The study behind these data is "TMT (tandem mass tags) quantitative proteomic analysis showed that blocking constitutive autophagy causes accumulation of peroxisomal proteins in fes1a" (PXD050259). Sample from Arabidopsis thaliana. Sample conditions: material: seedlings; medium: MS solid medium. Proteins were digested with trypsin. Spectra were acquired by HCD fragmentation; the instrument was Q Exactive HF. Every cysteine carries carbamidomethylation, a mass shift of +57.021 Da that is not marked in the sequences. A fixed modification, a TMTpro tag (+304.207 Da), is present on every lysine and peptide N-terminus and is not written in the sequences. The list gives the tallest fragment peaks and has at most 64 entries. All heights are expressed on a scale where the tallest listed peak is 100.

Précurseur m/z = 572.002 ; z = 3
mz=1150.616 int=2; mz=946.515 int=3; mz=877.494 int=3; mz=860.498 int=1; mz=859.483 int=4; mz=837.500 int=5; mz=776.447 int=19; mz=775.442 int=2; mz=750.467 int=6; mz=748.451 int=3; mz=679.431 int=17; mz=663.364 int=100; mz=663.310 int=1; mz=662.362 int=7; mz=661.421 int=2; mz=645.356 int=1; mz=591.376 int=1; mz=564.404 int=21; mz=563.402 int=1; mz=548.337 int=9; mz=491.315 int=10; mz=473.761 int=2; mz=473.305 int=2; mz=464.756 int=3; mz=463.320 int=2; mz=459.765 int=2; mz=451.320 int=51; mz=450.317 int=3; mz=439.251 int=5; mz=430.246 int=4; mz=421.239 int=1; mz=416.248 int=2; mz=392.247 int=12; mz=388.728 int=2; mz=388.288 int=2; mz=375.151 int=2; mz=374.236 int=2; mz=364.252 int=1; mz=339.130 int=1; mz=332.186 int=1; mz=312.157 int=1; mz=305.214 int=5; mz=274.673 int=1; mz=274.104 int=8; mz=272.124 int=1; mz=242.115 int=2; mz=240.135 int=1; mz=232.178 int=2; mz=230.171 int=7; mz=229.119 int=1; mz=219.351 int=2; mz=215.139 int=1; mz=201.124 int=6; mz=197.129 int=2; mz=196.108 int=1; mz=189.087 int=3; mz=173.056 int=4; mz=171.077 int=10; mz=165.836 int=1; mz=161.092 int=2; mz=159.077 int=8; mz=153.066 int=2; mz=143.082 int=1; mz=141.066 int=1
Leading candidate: SVGDLTSADLK
How sure: 0.99
Mods: only the fixed ones
Monoisotopic mass: 1712.9806 Da
Share of listed intensity explained: 82%
Taxon: Arabidopsis thaliana
Observed mass: 1712.984 Da
Stretches of unproven order: none
Ions assigned:
internal SA-H2O: 141.066
internal SA: 159.077
internal TS-CO: 161.092
internal TS-H2O: 171.077
internal GD: 173.056
internal TS: 189.087
internal LT-H2O: 197.129
internal DL-CO: 201.124
internal LT: 215.139
internal DL: 229.119
internal VGD: 272.124
internal SAD: 274.104
tag ion: 305.214
a(1): 364.252
internal TSAD: 375.151
b(1): 392.247
y(1): 451.320
a(2): 463.320
b(2)-H2O: 473.305
b(2): 491.315
b(3): 548.337
y(2): 564.404
b(4)-H2O: 645.356
y(3)-H2O: 661.421
b(4): 663.364
y(3): 679.431
a(5): 748.451
y(4): 750.467
b(5): 776.447
y(5): 837.500
b(6)-H2O: 859.483
b(6): 877.494
b(7)-H2O: 946.515